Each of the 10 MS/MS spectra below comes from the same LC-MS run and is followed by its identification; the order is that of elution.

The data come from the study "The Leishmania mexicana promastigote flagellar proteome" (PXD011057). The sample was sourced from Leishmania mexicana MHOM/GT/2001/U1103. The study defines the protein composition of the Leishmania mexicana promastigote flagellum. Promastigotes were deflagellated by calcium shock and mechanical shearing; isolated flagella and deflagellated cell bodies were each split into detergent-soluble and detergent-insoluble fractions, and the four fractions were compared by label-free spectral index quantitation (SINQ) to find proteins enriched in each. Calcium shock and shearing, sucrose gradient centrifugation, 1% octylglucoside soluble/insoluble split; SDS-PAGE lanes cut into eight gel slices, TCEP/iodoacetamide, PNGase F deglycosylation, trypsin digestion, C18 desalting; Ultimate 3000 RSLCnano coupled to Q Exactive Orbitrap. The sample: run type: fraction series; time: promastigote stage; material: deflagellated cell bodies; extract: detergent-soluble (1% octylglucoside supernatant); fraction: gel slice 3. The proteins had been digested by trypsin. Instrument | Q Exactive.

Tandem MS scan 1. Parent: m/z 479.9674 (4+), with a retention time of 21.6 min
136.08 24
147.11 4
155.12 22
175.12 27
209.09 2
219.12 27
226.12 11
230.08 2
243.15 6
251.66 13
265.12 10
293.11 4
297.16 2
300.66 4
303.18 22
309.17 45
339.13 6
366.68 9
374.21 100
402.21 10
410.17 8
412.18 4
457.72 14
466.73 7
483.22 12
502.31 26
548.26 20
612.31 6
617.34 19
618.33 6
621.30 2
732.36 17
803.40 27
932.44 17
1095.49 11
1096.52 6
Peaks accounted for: {"y1": 175.12, "y2": 303.18, "y3": 374.21, "y4": 502.31, "y4^2+": 251.66, "y5": 617.34, "y5^2+": 309.17, "y6": 732.36, "y6^2+": 366.68, "y7": 803.40, "y7^2+": 402.21, "y8": 932.44, "y8^2+": 466.73, "y9^2+": 548.26, "y10^2+": 612.31, "y4-NH3^2+": 243.15, "y5-NH3^2+": 300.66, "y8-H2O^2+": 457.72, "b3-CH4SO": 297.16, "b4-CH4SO": 412.18, "b5-CH4SO": 483.22, "a2": 219.12, "int(ND)": 230.08, "int(YE-CO)": 265.12, "int(YE)": 293.11, "imm. Y": 136.08}
Peptide matches:
1. M(+15.99)VNDAM(+15.99)KYEADDKAQR (0.99)
Modifications: oxidation on M1 and oxidation on M6; Formula: C77H125N23O30S2; Mass error: +0.0 ppm

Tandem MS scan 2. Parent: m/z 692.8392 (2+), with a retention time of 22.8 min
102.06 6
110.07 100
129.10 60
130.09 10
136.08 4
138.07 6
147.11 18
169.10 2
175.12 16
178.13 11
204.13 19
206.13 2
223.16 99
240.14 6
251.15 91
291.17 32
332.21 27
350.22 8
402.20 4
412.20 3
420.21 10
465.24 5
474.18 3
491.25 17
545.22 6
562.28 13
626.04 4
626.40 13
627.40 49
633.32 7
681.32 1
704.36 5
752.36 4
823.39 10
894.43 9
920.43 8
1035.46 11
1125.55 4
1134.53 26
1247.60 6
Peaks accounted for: {"y1": 147.11, "y2": 204.13, "y3": 291.17, "y4": 420.21, "y5": 491.25, "y6": 562.28, "y7": 633.32, "y8": 704.36, "y10": 920.43, "y11": 1035.46, "y12": 1134.53, "y13": 1247.60, "b2": 251.15, "b3": 350.22, "b4": 465.24, "b6": 681.32, "b7": 752.36, "b8": 823.39, "b8^2+": 412.20, "b9": 894.43, "y1-H2O": 129.10, "y1-NH3": 130.09, "y4-H2O": 402.20, "b3-H2O": 332.21, "a2": 223.16, "imm. E": 102.06, "imm. H": 110.07}
Peptide matches:
1. HLVDTDAAAAESGK (0.99)
Modifications: none; Formula: C57H93N17O23; Mass error: +0.6 ppm; Protein's organism: Leishmania mexicana

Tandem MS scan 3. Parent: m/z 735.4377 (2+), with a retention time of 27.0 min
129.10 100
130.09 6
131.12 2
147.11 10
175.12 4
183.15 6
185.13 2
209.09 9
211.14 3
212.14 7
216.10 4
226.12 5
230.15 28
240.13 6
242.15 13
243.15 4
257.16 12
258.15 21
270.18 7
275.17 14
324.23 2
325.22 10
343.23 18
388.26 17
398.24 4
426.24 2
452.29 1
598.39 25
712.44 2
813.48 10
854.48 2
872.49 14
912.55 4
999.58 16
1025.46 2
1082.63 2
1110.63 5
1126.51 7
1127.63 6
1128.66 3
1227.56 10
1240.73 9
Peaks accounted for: {"y1": 147.11, "y2": 275.17, "y3": 388.26, "y5": 598.39, "y6": 712.44, "y7": 813.48, "y8": 912.55, "y9": 999.58, "y11": 1240.73, "b2": 230.15, "b3": 343.23, "b8": 872.49, "b10": 1082.63, "y1-H2O": 129.10, "y1-NH3": 130.09, "y2-H2O": 257.16, "y2-NH3": 258.15, "y7-H2O^2+": 398.24, "y10-NH3": 1110.63, "b2-H2O": 212.14, "b3-H2O": 325.22, "b8-H2O": 854.48, "int(PI-CO)": 183.15, "int(PI)": 211.14, "int(QS)": 216.10, "int(LQ)": 242.15, "int(PII)": 324.23, "int(TNPI)": 426.24, "int(PIIQ)": 452.29}
Peptide matches:
1. TKLQSVTNPIIQK (0.99)
Modifications: none; Formula: C65H116N18O20; Mass error: -0.3 ppm; Protein's organism: Leishmania mexicana

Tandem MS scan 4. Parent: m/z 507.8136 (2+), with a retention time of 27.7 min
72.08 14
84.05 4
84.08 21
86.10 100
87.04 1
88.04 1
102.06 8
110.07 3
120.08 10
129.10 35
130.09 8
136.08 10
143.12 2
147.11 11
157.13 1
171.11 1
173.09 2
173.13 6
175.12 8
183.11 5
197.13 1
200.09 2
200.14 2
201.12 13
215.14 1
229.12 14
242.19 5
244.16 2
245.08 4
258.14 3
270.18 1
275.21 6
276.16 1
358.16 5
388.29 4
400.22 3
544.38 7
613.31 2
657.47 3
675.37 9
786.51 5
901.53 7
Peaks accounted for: {"y1": 147.11, "y2": 275.21, "y3": 388.29, "y5": 544.38, "y6": 657.47, "y7": 786.51, "y8": 901.53, "b2": 229.12, "b3": 358.16, "y1-H2O": 129.10, "y1-NH3": 130.09, "a2": 201.12, "int(LG-CO)": 143.12, "int(LG)": 171.11, "int(LK)": 242.19, "int(DE)": 245.08, "int(LGV)": 270.18, "imm. V": 72.08, "imm. E-H2O": 84.05, "imm. K-NH3": 84.08, "imm. L/I": 86.10, "imm. D": 88.04, "imm. E": 102.06}
Peptide matches:
1. LDELGVLKK (0.99)
Modifications: none; Formula: C46H83N11O14; Mass error: +0.5 ppm; Protein's organism: Leishmania mexicana

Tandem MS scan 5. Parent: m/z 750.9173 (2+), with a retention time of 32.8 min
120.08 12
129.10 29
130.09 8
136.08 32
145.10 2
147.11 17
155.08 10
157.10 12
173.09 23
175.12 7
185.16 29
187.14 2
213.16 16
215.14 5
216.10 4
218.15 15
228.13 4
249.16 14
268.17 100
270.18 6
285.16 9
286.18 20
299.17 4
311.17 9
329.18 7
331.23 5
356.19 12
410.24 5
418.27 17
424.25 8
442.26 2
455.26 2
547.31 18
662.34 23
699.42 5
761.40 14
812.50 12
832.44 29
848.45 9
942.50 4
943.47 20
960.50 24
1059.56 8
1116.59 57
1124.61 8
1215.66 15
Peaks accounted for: {"y1": 147.11, "y2": 218.15, "y3": 331.23, "y4": 418.27, "y5": 547.31, "y6": 662.34, "y7": 761.40, "y8": 832.44, "y9": 960.50, "y10": 1059.56, "y11": 1116.59, "y12": 1215.66, "b2": 173.09, "b3": 286.18, "b5": 442.26, "y1-H2O": 129.10, "y1-NH3": 130.09, "y9-H2O": 942.50, "y9-NH3": 943.47, "b2-H2O": 155.08, "b3-H2O": 268.17, "b5-H2O": 424.25, "a2": 145.10, "int(VG)": 157.10, "int(IV-CO)": 185.16, "int(TI-CO)": 187.14, "int(IV)": 213.16, "int(TI)": 215.14, "int(VQ)": 228.13, "int(IVG)": 270.18, "int(GVQ)": 285.16, "int(VQA)": 299.17, "int(GVQA)": 356.19}
Peptide matches:
1. ATIVGVQAVDESLAK (0.99)
Modifications: none; Formula: C65H113N17O23; Mass error: +0.3 ppm; Protein's organism: Leishmania mexicana

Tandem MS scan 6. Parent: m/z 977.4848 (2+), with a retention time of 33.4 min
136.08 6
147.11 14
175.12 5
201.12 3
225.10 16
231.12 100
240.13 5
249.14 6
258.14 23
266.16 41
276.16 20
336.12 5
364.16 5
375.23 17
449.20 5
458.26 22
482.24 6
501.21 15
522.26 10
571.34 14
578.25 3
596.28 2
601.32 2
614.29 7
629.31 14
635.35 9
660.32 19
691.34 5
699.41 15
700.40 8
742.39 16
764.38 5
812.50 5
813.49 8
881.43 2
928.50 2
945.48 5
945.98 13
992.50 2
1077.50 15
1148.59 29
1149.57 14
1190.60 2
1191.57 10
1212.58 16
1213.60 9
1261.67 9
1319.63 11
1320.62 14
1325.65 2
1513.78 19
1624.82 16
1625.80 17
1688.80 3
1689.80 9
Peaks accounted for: {"y1": 147.11, "y2": 276.16, "y3": 375.23, "y4": 522.26, "y5": 635.35, "y6": 764.38, "y8": 992.50, "y10": 1212.58, "y11": 1325.65, "y14": 1688.80, "b2": 266.16, "b4": 482.24, "b5": 629.31, "b6": 742.39, "b9": 1077.50, "b11": 1319.63, "b11^2+": 660.32, "y2-H2O": 258.14, "y4-CH4SO": 458.26, "y5-CH4SO": 571.34, "y8-CH4SO": 928.50, "y10-CH4SO": 1148.59, "y11-CH4SO": 1261.67, "y14-CH4SO": 1624.82, "b2-NH3": 249.14, "parent-CH4SO^2+": 945.48, "int(IGYD)": 449.20, "int(HSEF)": 501.21, "imm. Y": 136.08, "b11 isotope": 1320.62}
Peptide matches:
1. KHSEFIGYDIELM(+15.99)VEK (0.99)
Modifications: oxidation on M13; Formula: C88H136N20O28S; Mass error: -0.2 ppm; Protein's organism: Leishmania mexicana

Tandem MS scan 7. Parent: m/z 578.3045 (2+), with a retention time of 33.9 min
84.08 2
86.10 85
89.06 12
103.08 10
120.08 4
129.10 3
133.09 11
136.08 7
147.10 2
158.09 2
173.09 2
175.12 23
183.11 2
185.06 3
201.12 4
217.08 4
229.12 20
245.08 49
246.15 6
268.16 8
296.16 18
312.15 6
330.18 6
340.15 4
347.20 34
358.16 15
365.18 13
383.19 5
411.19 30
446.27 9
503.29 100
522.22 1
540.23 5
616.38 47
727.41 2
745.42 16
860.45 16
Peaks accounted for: {"y1": 175.12, "y2": 246.15, "y3": 347.20, "y4": 446.27, "y5": 503.29, "y6": 616.38, "y7": 745.42, "y8": 860.45, "b3": 296.16, "b4": 411.19, "b5": 540.23, "y1-NH3": 158.09, "y3-NH3": 330.18, "y7-H2O": 727.41, "b5-H2O": 522.22, "a3": 268.16, "a4": 383.19, "int(TA)": 173.09, "int(VT-H2O)": 183.11, "int(VT)": 201.12, "int(DE-CO)": 217.08, "int(LD)": 229.12, "int(DE)": 245.08, "int(LDE-H2O)": 340.15, "int(LDE)": 358.16, "imm. L/I": 86.10}
Peptide matches:
1. (-17.03)-QALDELGVTAR (0.99)
Modifications: cyclisation to pyroglutamate on the N-terminus; Formula: C49H82N14O18; Mass error: +1.1 ppm; Protein's organism: Leishmania mexicana

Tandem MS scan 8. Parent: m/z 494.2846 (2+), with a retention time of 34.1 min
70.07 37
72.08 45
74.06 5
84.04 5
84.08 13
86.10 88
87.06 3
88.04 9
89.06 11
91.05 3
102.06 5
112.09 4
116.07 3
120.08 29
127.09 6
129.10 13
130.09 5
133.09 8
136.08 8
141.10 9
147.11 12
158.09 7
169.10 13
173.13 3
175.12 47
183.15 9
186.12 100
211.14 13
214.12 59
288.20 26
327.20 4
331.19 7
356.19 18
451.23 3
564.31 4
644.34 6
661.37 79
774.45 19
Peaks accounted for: {"y1": 175.12, "y3": 451.23, "y4": 564.31, "y5": 661.37, "y5^2+": 331.19, "y6": 774.45, "b2": 214.12, "b3": 327.20, "y1-NH3": 158.09, "y5-NH3": 644.34, "a1": 87.06, "a2": 186.12, "int(IP-CO)": 183.15, "int(IP)": 211.14, "imm. P": 70.07, "imm. V": 72.08, "imm. E-H2O": 84.04, "imm. L/I": 86.10, "imm. E": 102.06, "imm. R-NH3": 112.09, "imm. F": 120.08}
Peptide matches:
1. NVIPLFER (0.98)
Modifications: none; Formula: C46H74N12O12; Mass error: -0.3 ppm; Protein's organism: Leishmania mexicana

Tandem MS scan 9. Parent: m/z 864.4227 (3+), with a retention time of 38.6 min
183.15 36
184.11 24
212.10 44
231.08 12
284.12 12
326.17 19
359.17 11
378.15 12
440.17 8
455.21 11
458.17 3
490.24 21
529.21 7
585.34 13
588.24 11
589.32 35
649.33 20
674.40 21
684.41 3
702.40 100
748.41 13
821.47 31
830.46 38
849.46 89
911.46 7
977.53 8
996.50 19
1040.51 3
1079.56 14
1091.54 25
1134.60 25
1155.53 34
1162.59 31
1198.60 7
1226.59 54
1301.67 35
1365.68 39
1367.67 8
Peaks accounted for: {"y5": 649.33, "y6": 748.41, "y7": 911.46, "y8": 1040.51, "y9": 1155.53, "y11": 1365.68, "b4": 490.24, "b5": 589.32, "b6": 702.40, "b7": 849.46, "b8": 996.50, "b10": 1226.59, "y5-CH4SO": 585.34, "y9-CH4SO": 1091.54, "y11-CH4SO": 1301.67, "b10-CH4SO": 1162.59, "a6": 674.40, "a7": 821.47, "a10": 1198.60, "int(PID)": 326.17, "int(EPID)": 455.21}
Peptide matches:
1. RGFEVLFM(+15.99)TEPIDEYVM(+15.99)QQVK (0.99)
Modifications: oxidation on M8 and oxidation on M17; Formula: C116H179N27O36S2; Mass error: +0.6 ppm; Protein's organism: Leishmania mexicana

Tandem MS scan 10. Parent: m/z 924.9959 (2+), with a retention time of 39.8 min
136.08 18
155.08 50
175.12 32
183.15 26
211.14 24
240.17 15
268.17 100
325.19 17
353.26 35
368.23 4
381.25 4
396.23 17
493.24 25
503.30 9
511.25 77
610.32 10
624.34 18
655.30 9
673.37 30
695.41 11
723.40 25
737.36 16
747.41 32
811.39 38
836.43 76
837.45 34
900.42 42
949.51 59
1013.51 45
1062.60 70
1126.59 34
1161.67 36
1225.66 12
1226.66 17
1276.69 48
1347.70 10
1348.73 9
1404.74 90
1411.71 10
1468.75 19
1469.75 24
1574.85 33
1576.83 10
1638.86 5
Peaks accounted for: {"y1": 175.12, "y4": 503.30, "y6": 737.36, "y7": 900.42, "y8": 1013.51, "y9": 1126.59, "y10": 1225.66, "y12": 1411.71, "y13": 1468.75, "y15": 1638.86, "b2": 211.14, "b3": 268.17, "b4": 381.25, "b7": 624.34, "b8": 723.40, "y6-CH4SO": 673.37, "y7-CH4SO": 836.43, "y8-CH4SO": 949.51, "y9-CH4SO": 1062.60, "y10-CH4SO": 1161.67, "y11-CH4SO": 1276.69, "y13-CH4SO": 1404.74, "y15-CH4SO": 1574.85, "a2": 183.15, "a3": 240.17, "a4": 353.26, "a8": 695.41, "int(PGLG)": 325.19, "int(PGLGA)": 396.23, "int(PGLGAD)": 511.25, "imm. Y": 136.08, "y10 isotope": 1226.66, "y13 isotope": 1469.75}
Peptide matches:
1. LPGLGADVLLYSM(+15.99)TLNR (0.99)
Modifications: oxidation on M13; Formula: C82H137N21O25S; Mass error: -2.3 ppm; Protein's organism: Leishmania mexicana